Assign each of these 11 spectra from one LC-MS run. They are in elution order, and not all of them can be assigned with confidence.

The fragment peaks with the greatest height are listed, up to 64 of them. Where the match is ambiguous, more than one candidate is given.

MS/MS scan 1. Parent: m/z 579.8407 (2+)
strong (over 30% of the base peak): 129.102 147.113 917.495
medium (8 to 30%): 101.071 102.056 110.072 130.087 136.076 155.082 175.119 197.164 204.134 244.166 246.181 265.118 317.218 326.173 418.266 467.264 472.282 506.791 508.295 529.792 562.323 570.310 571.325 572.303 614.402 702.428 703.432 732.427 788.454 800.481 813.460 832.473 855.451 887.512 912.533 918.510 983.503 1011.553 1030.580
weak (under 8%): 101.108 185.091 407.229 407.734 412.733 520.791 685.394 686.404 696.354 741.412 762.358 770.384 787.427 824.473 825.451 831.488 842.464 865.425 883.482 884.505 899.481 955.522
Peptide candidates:
#1 KIEEQLTLGK: 99%
Molecular formula: C51H91N13O17
Monoisotopic mass: 1157.6656 Da
Precursor mass error: +1.1 ppm
Share of listed intensity explained: 44%
Source protein: Leukocyte elastase inhibitor B (Serpinb1b, Q8VHP7)
Measured neutral mass: 1157.667 Da
Ions assigned:
129.102	y1-H2O
147.113	y1
917.495	y8
130.087	y1-NH3
204.134	y2
1030.580	y9
101.071	imm Q
571.325	precursor-NH3^2
788.454	y7
418.266	y4
102.056	imm E
317.218	y3
506.791	b9^2
842.464	b7
101.108	a1
899.481	y8-H2O
741.412	b6
412.733	b7-H2O^2

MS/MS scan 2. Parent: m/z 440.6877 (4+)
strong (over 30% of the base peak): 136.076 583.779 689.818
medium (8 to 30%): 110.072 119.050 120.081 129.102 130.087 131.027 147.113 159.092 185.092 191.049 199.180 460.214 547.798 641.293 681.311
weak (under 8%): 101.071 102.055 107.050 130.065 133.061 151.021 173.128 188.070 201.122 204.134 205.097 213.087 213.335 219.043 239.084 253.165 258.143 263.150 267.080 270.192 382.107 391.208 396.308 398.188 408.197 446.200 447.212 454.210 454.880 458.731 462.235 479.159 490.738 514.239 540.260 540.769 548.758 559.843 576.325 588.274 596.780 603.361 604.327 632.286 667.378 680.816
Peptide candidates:
#1 YCDPDSYHRRDFW: 99%
Molecular formula: C79H102N22O23S
Monoisotopic mass: 1758.7209 Da
Precursor mass error: +0.5 ppm
Share of listed intensity explained: 59%
Source protein: Splicing factor U2AF 65 kDa subunit (U2af2, P26369)
Measured neutral mass: 1758.722 Da
Ions assigned:
136.076	imm Y
583.779	y8^2
689.818	y10^2
460.214	y10^3
641.293	y9^2
120.081	imm F
159.092	imm W
191.049	int. CD-CO
185.092	int. DP-CO
110.072	imm H
681.311	y10-NH3^2
213.087	int. DP
680.816	y10-H2O^2
458.731	y6^2
239.084	a2
219.043	int. CD
540.260	y7^2
382.107	b3
632.286	y9-H2O^2
205.097	y1
479.159	b4
267.080	b2

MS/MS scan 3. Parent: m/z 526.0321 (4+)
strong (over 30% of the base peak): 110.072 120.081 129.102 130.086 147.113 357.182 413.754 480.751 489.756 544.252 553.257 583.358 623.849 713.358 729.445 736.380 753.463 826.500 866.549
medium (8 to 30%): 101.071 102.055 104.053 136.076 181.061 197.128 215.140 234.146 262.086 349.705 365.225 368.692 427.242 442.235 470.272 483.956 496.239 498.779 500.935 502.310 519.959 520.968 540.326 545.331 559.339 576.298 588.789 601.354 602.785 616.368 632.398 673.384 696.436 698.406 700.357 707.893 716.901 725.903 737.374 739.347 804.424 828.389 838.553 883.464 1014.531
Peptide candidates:
#1 NM(ox)QTSGRLSNVAPPCILRK: 90%
Molecular formula: C87H153N29O27S2
Monoisotopic mass: 2100.0932 Da
Precursor mass error: +2.9 ppm
Share of listed intensity explained: 35%
Source protein: Microtubule-associated protein RP/EB family member 3 (Mapre3, Q6PER3)
Measured neutral mass: 2100.099 Da
Ions assigned:
413.754	y7^2
826.500	y7
729.445	y6
553.257	b10^2
129.102	y1-H2O
147.113	y1
544.252	b10-H2O^2
130.086	y1-NH3
262.086	b2
365.225	y6^2
602.785	b11^2
104.053	imm M
632.398	y5
496.239	b9^2
101.071	imm Q
Probable second peptide in the scan: ERLAILGIHNEVSK [z=3] - y2 234.146, b4 470.272, y5 576.298, b5 583.358, y6 713.358, b7 753.463, b8 866.549, y8 883.464

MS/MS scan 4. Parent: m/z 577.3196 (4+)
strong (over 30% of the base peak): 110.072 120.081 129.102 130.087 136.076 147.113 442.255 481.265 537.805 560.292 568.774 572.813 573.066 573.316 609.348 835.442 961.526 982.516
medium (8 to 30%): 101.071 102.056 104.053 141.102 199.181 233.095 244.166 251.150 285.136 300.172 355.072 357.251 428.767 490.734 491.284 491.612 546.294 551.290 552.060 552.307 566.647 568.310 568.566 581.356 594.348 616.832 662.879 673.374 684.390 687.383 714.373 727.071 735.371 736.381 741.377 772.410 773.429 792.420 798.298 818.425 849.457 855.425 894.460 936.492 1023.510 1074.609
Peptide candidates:
#1 QQRPVPEFHLLPGQRFQTK: 90%
Molecular formula: C105H164N32O27
Monoisotopic mass: 2305.2444 Da
Precursor mass error: +2.1 ppm
Share of listed intensity explained: 69%
Source protein: Tyrosine-protein kinase Lyn (Lyn, P25911)
Measured neutral mass: 2305.249 Da
Ions assigned:
110.072	imm H
147.113	y1
573.316	precursor-NH3^4 isotope
481.265	y8^2
129.102	y1-H2O
573.066	precursor-NH3^4
120.081	imm F
961.526	y8
835.442	b7
130.087	y1-NH3
560.292	b9^2
442.255	y11^3
609.348	b5
982.516	b8
572.813	precursor-H2O^4
537.805	y9^2
594.348	y10^2
662.879	y11^2
491.284	y12^3
849.457	y14^2
101.071	a1
566.647	y14^3
616.832	b10^2
102.056	imm E
251.150	int. HL
551.290	b9-H2O^2
714.373	int. PGQRFQ
285.136	int. FH
792.420	y13-NH3^2
581.356	a5
673.374	b11^2
1074.609	y9
818.425	b7-NH3

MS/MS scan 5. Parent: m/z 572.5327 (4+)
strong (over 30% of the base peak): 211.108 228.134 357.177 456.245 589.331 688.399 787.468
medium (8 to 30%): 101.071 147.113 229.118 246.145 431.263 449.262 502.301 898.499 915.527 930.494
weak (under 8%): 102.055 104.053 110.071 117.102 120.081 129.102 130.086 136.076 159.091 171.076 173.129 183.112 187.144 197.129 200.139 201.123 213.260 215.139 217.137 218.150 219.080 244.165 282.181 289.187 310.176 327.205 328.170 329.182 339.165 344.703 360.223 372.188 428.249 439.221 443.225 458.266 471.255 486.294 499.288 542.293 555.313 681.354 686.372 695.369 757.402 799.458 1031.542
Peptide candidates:
#1 DMYNIIRIHNQNNEQAWK: 55%
Measured neutral mass: 2286.102 Da
Ions assigned:
147.113	y1
101.071	imm Q
930.494	y15-H2O^2
136.076	imm Y
219.080	a2
129.102	y1-H2O
104.053	imm M
130.086	y1-NH3
110.071	imm H
159.091	imm W
102.055	imm E

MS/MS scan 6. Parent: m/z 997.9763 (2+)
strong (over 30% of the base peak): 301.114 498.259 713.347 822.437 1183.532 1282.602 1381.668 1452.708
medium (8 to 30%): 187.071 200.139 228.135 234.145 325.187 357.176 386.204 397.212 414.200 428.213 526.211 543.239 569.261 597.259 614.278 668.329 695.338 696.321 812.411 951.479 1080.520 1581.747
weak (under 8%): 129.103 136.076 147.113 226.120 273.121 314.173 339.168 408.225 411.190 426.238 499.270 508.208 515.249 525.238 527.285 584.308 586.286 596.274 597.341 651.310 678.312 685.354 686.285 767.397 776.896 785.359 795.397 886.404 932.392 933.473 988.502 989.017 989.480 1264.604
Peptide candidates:
#1 GENLEAVVCEEPQVTYSK: 99%
Molecular formula: C85H135N21O32S
Monoisotopic mass: 1993.9303 Da
Precursor mass error: +3.9 ppm
Share of listed intensity explained: 87%
Source protein: CD99 antigen-like protein 2 (Cd99l2, Q8BIF0)
Measured neutral mass: 1993.938 Da
Ions assigned:
1282.602	y11
1183.532	y10
822.437	y7
301.114	b3
1381.668	y12
1452.708	y13
498.259	y4
713.347	b7
951.479	y8
614.278	b6
696.321	b7-NH3
414.200	b4
1080.520	y9
1581.747	y14
386.204	a4
228.135	int. NL
357.176	int. ENL
187.071	b2
234.145	y2
695.338	b7-H2O
428.213	int. NLEA
543.239	b5
397.212	y3
325.187	int. PQV
526.211	b5-NH3
812.411	b8
200.139	int. NL-CO
933.473	y8-H2O
129.103	y1-H2O
147.113	y1
596.274	b6-H2O
226.120	int. PQ
685.354	a7
314.173	int. LEA
426.238	int. PQVT
586.286	a6
273.121	a3
339.168	int. ENL-H2O
515.249	a5
136.076	imm Y

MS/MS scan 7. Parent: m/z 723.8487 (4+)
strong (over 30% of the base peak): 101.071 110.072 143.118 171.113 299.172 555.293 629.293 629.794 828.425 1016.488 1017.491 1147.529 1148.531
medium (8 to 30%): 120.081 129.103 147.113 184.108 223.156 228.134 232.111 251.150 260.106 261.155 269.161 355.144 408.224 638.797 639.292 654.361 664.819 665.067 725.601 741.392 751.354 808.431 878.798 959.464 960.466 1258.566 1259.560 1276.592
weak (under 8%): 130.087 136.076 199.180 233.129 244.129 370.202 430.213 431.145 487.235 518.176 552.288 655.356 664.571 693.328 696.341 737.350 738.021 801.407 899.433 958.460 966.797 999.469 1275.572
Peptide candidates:
#1 HLHNFEATHCTPLPAQHFQMPWHL: 90%
Molecular formula: C133H186N38O32S2
Monoisotopic mass: 2891.3537 Da
Precursor mass error: +4.2 ppm
Share of listed intensity explained: 18%
Source protein: Phosphatidylserine lipase ABHD16A (Abhd16a, Q9Z1Q2)
Measured neutral mass: 2891.366 Da
Ions assigned:
101.071	imm Q
110.072	imm H
251.150	b2
269.161	y2
223.156	a2
120.081	imm F
751.354	b13^2
696.341	y11^2
552.288	y4
958.460	y7
899.433	b16^2
737.350	b19^3
801.407	y13^2
370.202	b3-H2O

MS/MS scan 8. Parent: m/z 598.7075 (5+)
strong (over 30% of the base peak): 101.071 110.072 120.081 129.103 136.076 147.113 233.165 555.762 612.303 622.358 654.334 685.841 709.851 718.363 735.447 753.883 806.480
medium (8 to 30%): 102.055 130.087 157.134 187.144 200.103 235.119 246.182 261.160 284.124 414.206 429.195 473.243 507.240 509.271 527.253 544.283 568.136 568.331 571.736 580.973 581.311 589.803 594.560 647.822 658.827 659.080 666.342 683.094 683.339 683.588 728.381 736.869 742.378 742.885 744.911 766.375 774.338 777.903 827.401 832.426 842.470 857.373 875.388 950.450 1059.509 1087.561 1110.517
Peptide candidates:
#1 LFPHCGRLYPEGLAQLARADDYEQVK: 90%
Molecular formula: C134H205N37O39S
Monoisotopic mass: 2988.4916 Da
Precursor mass error: +3.2 ppm
Share of listed intensity explained: 54%
Source protein: V-type proton ATPase subunit d 1 (Atp6v0d1, P51863)
Measured neutral mass: 2988.501 Da
Ions assigned:
654.334	y11^2
120.081	imm F
718.363	y12^2
685.841	b12^2
753.883	y13^2
233.165	a2
147.113	y1
129.103	y1-H2O
101.071	imm Q
110.072	imm H
136.076	imm Y
709.851	y12-NH3^2
742.885	b13^2 isotope
130.087	y1-NH3
742.378	b13^2
246.182	y2
261.160	b2
235.119	int. PH
544.283	b9^2
1087.561	b9
666.342	y5
832.426	y22^3
102.055	imm E
284.124	int. PEG
200.103	int. AQ
777.903	b14^2

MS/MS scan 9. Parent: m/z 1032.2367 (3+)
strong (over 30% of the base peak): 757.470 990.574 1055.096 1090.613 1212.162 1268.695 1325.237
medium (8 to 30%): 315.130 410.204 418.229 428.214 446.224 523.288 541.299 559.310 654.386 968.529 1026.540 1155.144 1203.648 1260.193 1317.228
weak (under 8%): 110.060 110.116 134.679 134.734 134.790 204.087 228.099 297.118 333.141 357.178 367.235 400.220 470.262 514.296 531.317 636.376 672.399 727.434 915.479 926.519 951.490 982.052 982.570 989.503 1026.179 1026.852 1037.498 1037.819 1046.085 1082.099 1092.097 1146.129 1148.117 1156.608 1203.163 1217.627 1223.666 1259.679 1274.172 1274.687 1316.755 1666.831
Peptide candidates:
#1 ASSSILINEAEPTTNIQIRLADGGRLVQK: 90%
Molecular formula: C132H228N40O45
Monoisotopic mass: 3093.6782 Da
Precursor mass error: +3.2 ppm
Share of listed intensity explained: 78%
Source protein: NSFL1 cofactor p47 (Nsfl1c, Q9CZ44)
Measured neutral mass: 3093.688 Da
Ions assigned:
1212.162	y22^2
990.574	y18^2
1268.695	y23^2
1090.613	y20^2
1325.237	y24^2
757.470	y7
1055.096	y19^2
428.214	b5-H2O
1155.144	y21^2
559.310	b6
315.130	b4-H2O
541.299	b6-H2O
1203.648	y22-NH3^2
446.224	b5
418.229	a5
1260.193	y23-NH3^2
654.386	b7-H2O
333.141	b4
672.399	b7
470.262	int. LINE
982.052	y18-NH3^2
727.434	y13^2
1203.163	y22-H2O^2
1146.129	y21-H2O^2
1046.085	y19-H2O^2
1259.679	y23-H2O^2
531.317	a6
915.479	b9
1082.099	y20-NH3^2
357.178	int. INE
228.099	b3-H2O
1217.627	b24-H2O^2

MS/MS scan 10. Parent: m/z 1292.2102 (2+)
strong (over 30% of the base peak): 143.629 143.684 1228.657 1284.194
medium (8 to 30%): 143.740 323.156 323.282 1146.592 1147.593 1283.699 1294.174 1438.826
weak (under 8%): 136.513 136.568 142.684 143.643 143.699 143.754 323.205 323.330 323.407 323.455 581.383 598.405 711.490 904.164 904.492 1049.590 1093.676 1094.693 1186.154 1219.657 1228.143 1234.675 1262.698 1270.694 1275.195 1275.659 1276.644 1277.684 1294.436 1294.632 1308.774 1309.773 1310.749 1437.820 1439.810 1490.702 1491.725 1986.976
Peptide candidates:
#1 VNLGVGAYRTDESQPWVLPVVRK: 60%
Measured neutral mass: 2582.406 Da
Ions assigned:
1284.194	precursor-NH3^2 isotope
1283.699	precursor-NH3^2
1147.593	b11 isotope
1146.592	b11
1437.820	y12
1309.773	y11 isotope
1308.774	y11
1093.676	y9
598.405	y5
581.383	y5-NH3
1490.702	b14
711.490	y6

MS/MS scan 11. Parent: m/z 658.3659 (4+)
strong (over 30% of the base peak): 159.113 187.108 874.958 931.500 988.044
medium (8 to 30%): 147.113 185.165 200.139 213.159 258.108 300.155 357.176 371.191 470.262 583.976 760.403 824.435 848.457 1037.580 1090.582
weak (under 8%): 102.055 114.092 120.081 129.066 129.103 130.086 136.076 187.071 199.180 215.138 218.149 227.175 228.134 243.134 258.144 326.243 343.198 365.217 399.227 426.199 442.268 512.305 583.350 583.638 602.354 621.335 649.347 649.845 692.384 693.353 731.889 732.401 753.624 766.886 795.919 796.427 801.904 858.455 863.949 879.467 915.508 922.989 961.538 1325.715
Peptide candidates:
#1 SVAGEIVLITGAGHGIGRLTAYEFAK: 99%
Molecular formula: C119H192N32O35
Monoisotopic mass: 2629.4228 Da
Precursor mass error: +4.4 ppm
Share of listed intensity explained: 82%
Source protein: Estradiol 17-beta-dehydrogenase 11 (Hsd17b11, Q9EQ06)
Measured neutral mass: 2629.434 Da
Ions assigned:
159.113	a2
874.958	y17^2
187.108	b2
931.500	y18^2
988.044	y19^2
824.435	y16^2
258.108	int. AGE
1037.580	y20^2
213.159	int. IV
371.191	int. AGEI
300.155	int. GEI
185.165	int. IV-CO
200.139	y2-H2O
147.113	y1
583.976	y17^3 isotope
760.403	y14^2
848.457	y25^3
120.081	imm F
129.066	int. AG
129.103	y1-H2O
258.144	b3
102.055	imm E
583.638	y17^3
343.198	int. ITGA
365.217	y3
199.180	int. LI-CO
796.427	y15^2 isotope
621.335	y18^3
218.149	y2
130.086	y1-NH3
795.919	y15^2
136.076	imm Y
187.071	int. GE
243.134	int. EI
215.138	int. IT
922.989	y18-NH3^2
731.889	y13^2
326.243	int. IVL
426.199	b5-H2O
227.175	int. LI
1325.715	y12
Probable second peptide in the scan: NLEISIDALMAK [z=2] - b2 228.134, b3 357.176, b4 470.262, y9 961.538, y10 1090.582

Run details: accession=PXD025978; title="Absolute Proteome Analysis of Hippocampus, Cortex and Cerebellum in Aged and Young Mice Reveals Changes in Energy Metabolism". Sample source (organism): Mus musculus. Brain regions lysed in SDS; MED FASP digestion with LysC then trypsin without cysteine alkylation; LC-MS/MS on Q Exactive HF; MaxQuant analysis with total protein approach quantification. Experimental condition: strain: C57BL/10J; extract: SDS lysate, MED FASP LysC and trypsin digest. Proteins were digested with trypsin. The instrument in this experiment was Q Exactive HF; ions were fragmented by HCD.